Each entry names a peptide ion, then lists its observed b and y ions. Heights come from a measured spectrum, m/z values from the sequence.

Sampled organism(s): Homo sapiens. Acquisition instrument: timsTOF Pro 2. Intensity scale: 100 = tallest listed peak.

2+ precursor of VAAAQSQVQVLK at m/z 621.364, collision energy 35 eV
> 242.1499|55 b3
> 260.1969|45 y2
> 313.1870|64 b4
> 359.2653|100 y3
> 441.2456|46 b5
> 487.3239|28 y4
> 528.2776|31 b6
> 586.3923|29 y5
> 656.3362|48 b7
> 714.4509|53 y6
> 755.4046|48 b8
> 801.4829|65 y7
> 883.4632|38 b9
> 929.5414|29 y8
> 982.5316|41 b10
> 1000.5786|65 y9
> 1071.6157|54 y10
> 1095.6157|27 b11
> 1142.6528|31 y11

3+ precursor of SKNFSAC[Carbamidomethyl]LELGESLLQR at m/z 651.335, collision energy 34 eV
> 216.1343|25 b2
> 303.1775|31 y2
> 318.1610|35 b6²⁺
> 330.1772|33 b3
> 373.2138|26 y6²⁺
> 416.2616|45 y3
> 454.7184|26 b8²⁺
> 458.2665|34 y8²⁺
> 477.2456|24 b4
> 519.2397|25 b9²⁺
> 522.7878|44 y9²⁺
> 529.3456|17 y4
> 564.2776|19 b5
> 575.7817|38 b10²⁺
> 616.3777|28 y5
> 635.3148|23 b6
> 712.3297|22 b13²⁺
> 745.4203|57 y6
> 795.3454|80 b7
> 802.4418|100 y7
> 908.4294|19 b8
> 915.5258|38 y8
> 1037.4720|32 b9
> 1044.5684|34 y9
> 1207.5776|25 b11
> 1336.6201|22 b12

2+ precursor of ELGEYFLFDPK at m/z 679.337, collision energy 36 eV
> 244.1656|82 y2
> 300.1554|51 b3
> 359.1925|57 y3
> 506.2609|48 y4
> 592.2613|21 b5
> 619.3450|100 y5
> 766.4134|76 y6
> 929.4767|26 y7
> 1058.5193|16 y8
> 1115.5408|39 y9

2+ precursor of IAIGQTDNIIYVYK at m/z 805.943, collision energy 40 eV
> 298.2125|82 b3
> 310.1761|68 y2
> 409.2445|31 y3
> 572.3079|100 y4
> 685.3920|46 y5
> 699.3672|68 b7
> 798.4760|27 y6
> 813.4101|28 b8
> 912.5189|57 y7
> 926.4942|62 b9
> 1027.5459|44 y8
> 1039.5782|43 b10
> 1128.5935|65 y9
> 1202.6416|79 b11
> 1313.6736|40 y11
> 1426.7577|32 y12